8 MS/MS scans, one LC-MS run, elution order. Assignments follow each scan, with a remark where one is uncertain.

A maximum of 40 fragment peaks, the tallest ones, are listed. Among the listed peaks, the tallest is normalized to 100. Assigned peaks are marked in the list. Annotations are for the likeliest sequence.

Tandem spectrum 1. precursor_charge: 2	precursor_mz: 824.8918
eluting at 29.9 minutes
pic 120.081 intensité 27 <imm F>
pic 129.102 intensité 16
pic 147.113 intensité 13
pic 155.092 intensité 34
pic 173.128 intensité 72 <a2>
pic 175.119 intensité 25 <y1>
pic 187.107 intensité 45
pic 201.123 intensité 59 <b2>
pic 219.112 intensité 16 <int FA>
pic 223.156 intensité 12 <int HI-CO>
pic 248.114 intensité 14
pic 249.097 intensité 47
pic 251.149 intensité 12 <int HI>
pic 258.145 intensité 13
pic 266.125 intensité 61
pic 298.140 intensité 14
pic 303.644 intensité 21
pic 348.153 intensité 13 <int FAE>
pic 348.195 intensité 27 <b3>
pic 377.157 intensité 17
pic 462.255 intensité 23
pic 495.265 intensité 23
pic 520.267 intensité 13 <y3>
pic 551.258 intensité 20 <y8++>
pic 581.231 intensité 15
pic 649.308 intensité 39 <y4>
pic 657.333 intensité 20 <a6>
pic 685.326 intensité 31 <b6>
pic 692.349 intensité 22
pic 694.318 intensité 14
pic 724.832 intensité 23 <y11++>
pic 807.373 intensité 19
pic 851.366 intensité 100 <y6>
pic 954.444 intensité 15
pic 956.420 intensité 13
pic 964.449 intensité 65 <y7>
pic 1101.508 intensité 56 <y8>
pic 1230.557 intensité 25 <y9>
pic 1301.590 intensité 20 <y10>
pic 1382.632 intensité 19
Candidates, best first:
1) TVFAEHISDEC(+57.02)K(+57.02)R | 75%

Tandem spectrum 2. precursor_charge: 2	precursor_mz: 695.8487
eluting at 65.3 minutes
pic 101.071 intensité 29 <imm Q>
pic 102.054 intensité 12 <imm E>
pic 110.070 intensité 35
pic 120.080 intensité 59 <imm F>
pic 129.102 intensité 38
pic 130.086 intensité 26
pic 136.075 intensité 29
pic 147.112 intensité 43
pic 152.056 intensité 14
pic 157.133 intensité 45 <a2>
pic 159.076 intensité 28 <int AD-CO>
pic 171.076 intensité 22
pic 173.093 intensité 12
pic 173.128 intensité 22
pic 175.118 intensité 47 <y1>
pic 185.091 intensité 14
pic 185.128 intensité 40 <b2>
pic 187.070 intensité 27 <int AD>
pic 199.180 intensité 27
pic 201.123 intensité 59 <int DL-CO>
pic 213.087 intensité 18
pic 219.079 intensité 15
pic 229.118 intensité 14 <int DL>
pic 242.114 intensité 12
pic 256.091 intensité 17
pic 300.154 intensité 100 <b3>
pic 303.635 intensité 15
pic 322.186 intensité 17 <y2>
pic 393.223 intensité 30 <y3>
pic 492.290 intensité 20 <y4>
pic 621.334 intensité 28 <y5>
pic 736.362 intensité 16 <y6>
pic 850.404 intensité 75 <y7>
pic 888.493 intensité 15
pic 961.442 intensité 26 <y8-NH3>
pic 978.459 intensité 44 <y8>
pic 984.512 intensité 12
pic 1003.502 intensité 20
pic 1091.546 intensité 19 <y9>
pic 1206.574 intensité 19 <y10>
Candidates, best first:
1) LADLQNDEVAFR | 99%

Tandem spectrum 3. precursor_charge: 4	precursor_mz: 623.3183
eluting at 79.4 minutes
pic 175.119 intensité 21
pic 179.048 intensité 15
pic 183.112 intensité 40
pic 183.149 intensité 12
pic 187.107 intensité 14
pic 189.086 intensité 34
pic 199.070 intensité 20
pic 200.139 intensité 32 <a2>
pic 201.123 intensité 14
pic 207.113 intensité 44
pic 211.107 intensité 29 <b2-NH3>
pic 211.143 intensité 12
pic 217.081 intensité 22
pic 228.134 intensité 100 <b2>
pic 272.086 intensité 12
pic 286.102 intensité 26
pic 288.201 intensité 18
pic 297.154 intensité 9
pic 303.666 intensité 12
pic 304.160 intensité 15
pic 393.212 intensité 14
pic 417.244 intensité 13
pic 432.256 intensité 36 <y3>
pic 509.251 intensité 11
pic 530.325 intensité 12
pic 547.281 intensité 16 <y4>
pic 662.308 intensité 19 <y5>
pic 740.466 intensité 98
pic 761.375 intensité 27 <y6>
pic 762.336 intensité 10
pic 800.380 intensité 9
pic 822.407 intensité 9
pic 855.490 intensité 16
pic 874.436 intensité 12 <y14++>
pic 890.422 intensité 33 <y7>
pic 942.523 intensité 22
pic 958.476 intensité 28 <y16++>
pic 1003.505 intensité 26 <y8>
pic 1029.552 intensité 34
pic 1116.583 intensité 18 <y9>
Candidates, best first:
1) LNISFPATGC(+57.02)QK(+57.02)LIEVDDERK | 70%

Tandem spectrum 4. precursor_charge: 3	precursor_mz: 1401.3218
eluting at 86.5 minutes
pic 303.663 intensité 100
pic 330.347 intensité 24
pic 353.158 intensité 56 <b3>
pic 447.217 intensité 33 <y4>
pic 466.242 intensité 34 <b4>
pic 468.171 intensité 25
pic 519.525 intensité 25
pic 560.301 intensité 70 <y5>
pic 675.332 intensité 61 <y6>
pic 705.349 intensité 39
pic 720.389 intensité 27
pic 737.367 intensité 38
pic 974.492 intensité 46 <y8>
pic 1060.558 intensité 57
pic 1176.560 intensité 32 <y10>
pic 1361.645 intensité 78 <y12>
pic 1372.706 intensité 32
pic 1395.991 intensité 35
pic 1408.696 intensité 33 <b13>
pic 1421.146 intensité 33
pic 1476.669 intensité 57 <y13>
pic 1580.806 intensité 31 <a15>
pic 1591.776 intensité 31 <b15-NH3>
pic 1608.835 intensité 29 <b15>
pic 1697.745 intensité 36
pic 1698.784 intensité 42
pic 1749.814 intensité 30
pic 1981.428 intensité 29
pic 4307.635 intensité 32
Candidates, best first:
1) TNHIGHTGYLNTVTVSPDGSLC(+57.02)ASGGKDGQAMLWDLNEGK as its M+1 isotope | 50%
2) TNHIGHTGYLN(+0.98)TVTVSPDGSLC(+57.02)ASGGKDGQAMLWDLNEGK | 40%
A deamidated peptide is hard to tell from a heavier isotope of the unmodified one.

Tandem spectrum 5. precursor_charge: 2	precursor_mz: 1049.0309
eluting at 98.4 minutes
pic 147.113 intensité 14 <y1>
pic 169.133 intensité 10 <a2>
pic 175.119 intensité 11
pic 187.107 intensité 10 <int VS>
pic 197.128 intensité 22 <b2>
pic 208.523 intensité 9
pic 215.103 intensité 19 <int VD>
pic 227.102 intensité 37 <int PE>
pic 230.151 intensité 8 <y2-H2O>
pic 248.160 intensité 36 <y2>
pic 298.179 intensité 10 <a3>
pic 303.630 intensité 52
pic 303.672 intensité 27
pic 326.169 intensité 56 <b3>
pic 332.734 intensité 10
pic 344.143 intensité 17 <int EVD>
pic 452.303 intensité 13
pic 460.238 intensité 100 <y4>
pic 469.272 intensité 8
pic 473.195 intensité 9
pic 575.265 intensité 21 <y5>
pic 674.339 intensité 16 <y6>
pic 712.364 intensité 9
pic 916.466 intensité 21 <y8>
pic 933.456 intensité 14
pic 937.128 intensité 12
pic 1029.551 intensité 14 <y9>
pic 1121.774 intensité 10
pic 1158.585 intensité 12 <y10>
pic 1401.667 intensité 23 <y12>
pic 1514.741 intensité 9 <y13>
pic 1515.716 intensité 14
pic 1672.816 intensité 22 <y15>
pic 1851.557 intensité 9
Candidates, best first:
1) VPEVSALDQEIIEVDPDTK | 99%

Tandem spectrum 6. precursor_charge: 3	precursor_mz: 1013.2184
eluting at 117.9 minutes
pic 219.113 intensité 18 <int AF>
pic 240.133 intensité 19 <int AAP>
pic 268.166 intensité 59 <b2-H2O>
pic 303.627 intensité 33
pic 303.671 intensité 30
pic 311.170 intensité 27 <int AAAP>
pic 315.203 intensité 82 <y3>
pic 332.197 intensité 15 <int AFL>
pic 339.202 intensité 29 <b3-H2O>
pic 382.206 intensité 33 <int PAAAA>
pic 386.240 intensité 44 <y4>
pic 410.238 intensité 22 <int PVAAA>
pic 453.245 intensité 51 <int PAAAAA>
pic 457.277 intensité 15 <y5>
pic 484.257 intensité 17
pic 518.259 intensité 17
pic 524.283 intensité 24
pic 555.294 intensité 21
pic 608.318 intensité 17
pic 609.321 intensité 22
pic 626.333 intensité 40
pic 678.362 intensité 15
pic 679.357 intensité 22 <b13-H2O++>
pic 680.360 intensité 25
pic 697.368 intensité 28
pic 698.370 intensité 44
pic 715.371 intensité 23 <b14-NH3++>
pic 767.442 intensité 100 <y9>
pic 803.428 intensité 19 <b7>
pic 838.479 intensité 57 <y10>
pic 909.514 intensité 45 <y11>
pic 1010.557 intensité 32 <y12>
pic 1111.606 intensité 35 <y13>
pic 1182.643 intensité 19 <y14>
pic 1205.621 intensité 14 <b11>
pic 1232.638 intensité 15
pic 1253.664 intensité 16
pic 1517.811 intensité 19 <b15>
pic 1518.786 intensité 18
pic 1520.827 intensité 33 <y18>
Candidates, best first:
1) VK(+58.01)AFLADPSAFVAAAPVAAATTAAPAAAAAPAK | 35%

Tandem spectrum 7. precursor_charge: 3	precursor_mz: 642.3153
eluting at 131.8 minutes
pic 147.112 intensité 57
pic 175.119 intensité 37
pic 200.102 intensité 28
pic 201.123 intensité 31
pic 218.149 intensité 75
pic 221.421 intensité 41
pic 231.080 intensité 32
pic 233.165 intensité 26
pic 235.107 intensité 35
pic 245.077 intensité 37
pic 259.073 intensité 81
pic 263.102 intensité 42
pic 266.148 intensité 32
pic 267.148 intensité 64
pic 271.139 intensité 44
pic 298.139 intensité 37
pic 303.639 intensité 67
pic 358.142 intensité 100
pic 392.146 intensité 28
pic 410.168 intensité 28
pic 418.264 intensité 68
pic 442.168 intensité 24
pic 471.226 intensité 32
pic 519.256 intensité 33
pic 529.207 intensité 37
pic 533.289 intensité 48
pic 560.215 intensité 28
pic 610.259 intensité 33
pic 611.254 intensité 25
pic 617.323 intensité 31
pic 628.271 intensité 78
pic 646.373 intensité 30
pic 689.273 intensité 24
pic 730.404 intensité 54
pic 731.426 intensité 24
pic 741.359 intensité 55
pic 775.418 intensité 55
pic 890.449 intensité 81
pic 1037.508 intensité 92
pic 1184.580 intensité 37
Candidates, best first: unidentified

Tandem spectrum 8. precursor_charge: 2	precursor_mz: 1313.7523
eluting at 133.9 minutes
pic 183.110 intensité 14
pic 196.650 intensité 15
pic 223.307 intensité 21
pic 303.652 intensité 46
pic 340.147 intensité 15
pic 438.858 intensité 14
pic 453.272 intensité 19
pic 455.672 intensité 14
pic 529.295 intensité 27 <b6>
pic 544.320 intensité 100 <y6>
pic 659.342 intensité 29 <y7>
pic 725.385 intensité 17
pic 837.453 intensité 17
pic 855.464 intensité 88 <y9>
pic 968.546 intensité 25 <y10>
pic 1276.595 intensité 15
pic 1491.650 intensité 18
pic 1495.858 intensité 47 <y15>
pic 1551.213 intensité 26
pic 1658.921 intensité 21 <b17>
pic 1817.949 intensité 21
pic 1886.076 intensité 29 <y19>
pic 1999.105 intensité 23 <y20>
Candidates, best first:
1) SGLTGLVIGGLYPVFLAIPVN(+0.98)GGLAAR | 90%

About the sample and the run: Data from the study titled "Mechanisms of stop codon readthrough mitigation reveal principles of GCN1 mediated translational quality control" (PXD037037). Organisms in this study: Caenorhabditis elegans and Homo sapiens. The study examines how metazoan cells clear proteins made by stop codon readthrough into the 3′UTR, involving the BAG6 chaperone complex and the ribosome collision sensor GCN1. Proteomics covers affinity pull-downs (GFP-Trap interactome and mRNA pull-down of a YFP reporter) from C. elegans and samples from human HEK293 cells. Digestion protease: trypsin. The mass spectrometer used was Q Exactive HF, with HCD as the fragmentation method.